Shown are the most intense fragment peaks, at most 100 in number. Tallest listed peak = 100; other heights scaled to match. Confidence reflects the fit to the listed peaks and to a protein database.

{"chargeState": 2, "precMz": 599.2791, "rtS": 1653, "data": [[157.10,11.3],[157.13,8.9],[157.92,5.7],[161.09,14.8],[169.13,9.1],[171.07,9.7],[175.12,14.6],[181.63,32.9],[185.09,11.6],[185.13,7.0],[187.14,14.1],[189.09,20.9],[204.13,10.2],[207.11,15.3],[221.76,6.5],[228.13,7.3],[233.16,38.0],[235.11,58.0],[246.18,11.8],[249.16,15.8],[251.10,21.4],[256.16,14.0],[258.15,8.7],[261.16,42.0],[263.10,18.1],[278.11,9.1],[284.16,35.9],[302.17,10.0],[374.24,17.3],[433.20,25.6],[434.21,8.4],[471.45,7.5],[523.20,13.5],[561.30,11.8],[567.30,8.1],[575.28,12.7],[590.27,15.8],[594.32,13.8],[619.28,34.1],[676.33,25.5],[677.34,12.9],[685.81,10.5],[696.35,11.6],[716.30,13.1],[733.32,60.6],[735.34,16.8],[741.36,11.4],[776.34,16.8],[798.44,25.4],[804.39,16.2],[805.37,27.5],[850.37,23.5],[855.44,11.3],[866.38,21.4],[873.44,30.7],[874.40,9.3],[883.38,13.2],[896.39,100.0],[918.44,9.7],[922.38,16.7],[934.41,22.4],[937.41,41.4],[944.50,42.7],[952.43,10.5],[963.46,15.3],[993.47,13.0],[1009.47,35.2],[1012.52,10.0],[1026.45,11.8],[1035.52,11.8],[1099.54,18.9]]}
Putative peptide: STIYNWGDNK
Estimated confidence: 0.99
Molecular formula: C53H76N14O18
Theoretical neutral mass: 1196.5462 Da
Matched intensity: 34%
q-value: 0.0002
From protein: Nucleoporin NUP188 (NUP188, P52593)
Residues: 1531-1540
What each peak is: 896.39 y7, 733.32 y6, 261.16 y2, 937.41 b8, 284.16 b3-H2O, 1009.47 y8, 619.28 y5, 433.20 y4, 189.09 b2, 590.27 precursor-H2O++, 161.09 a2, 716.30 y6-NH3, 302.17 b3, 171.07 b2-H2O

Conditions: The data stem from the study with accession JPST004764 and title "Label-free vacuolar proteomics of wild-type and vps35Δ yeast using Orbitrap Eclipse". Sample organism: Saccharomyces cerevisiae. Proteolytic enzyme: trypsin. The spectra come from Orbitrap Eclipse, and fragmentation was by HCD.